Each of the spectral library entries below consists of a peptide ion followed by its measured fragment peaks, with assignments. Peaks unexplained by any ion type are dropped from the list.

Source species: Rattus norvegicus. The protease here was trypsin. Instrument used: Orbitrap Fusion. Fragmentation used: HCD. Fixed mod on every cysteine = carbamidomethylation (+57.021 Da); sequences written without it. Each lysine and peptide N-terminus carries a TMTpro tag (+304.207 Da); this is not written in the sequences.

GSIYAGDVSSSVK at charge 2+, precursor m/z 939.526
305.214 35 whole tag
362.236 24 b1
407.156 7 internal YAGD
421.274 9 a2
449.268 48 b2
451.320 100 y1
534.357 20 a3
550.388 22 y2
562.352 54 b3
637.420 16 y3
697.421 10 a4
724.453 16 y4
725.415 39 b4
796.453 23 b5
811.483 20 y5
910.552 21 y6
968.500 38 b7
969.503 40 b7 iso1
1067.568 9 b8
1082.600 13 y8
1153.635 10 y9
1154.640 14 y9 iso1
Chance of being right: 99%

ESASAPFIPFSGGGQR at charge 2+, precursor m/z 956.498
175.119 66 y1
305.214 46 whole tag
406.262 27 a1
434.257 75 b1
474.242 18 y5
521.289 46 b2
574.315 29 b3-H2O
592.326 40 b3
679.358 78 b4
722.401 20 a5
732.384 30 b5-H2O
750.395 92 b5
788.369 40 y8-NH3
805.395 100 y8
947.992 24 parent-NH3++
1107.600 24 b8
1162.599 58 y11
Chance of being right: 99%

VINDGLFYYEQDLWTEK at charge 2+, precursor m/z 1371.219
136.076 10 imm(Y)
305.214 55 whole tag
376.288 45 a1
404.283 100 b1
451.320 74 y1
486.219 6 internal EQDL
517.367 31 b2
562.352 8 y2-H2O
580.362 30 y2
631.409 20 b3
681.410 33 y3
746.437 41 b4
803.458 35 b5
867.488 25 y4
888.547 8 a6
916.542 24 b6
980.572 12 y5
1063.608 21 b7
1095.601 6 y6
1226.671 14 b8
Chance of being right: 99%

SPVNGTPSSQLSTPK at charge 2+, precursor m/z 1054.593
305.214 14 whole tag
311.171 4 internal PVN
364.252 9 a1
392.246 53 b1
400.183 5 internal PSSQ
451.320 13 y1
461.304 2 a2
469.241 4 internal PVNGT
513.267 3 internal PSSQL
548.373 100 y2
560.373 8 a3
588.368 16 b3
624.860 2 y9++
631.409 2 y3-H2O
649.420 15 y3
674.417 2 a4
702.411 12 b4
718.442 2 y4-H2O
736.453 15 y4
759.432 9 b5
832.485 8 a6
842.469 4 b6-H2O
843.453 2 b6-NH3
849.536 7 y5
860.480 29 b6
977.598 2 y6
1044.563 3 b8
1045.588 2 parent-H2O++
1064.628 2 y7
1113.585 2 b9-H2O
1131.596 2 b9
1248.712 15 y9
1259.655 3 b10
1372.739 3 b11
1459.773 2 b12
1542.806 2 b13-H2O
1560.824 2 b13
Chance of being right: 99%

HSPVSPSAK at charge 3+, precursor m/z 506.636
157.097 38 internal SP-CO
167.082 8 internal SP-H2O
169.134 32 internal PV-CO
185.092 28 internal SP
187.108 5 internal VS
197.128 11 internal PV
221.640 40 b1++
256.151 24 b2-H2O++
265.156 40 b2++
266.150 24 internal SPV-H2O
284.160 16 internal SPV
304.677 13 b3-H2O++
305.214 32 whole tag
313.683 35 b3++
353.724 22 y4++
363.217 11 b4++
397.727 15 b5-H2O++
406.733 5 b5++
414.278 32 a1
442.273 82 b1
451.320 77 y1
501.310 21 a2
511.294 35 b2-H2O
522.357 50 y2
529.305 100 b2
591.378 6 y3-H2O
609.389 76 y3
697.431 13 a4
706.441 52 y4
725.426 15 b4
793.473 23 y5
794.447 6 b5-H2O
Chance of being right: 99%

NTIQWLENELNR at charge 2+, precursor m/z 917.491
158.092 20 y1-NH3
159.092 43 imm(W)
175.119 100 y1
272.135 26 y2-NH3
305.214 71 whole tag
391.262 15 a1
402.246 40 y3
419.257 63 b1
492.311 18 a2
502.294 13 b2-H2O
520.305 69 b2
531.288 15 y4
605.394 19 a3
628.305 19 y5-NH3
633.389 36 b3
645.331 55 y5
761.447 87 b4
774.374 23 y6
887.457 20 y7
919.531 14 a5
947.526 24 b5
948.528 26 b5 iso1
1073.537 24 y8
1314.679 11 y10
Chance of being right: 99%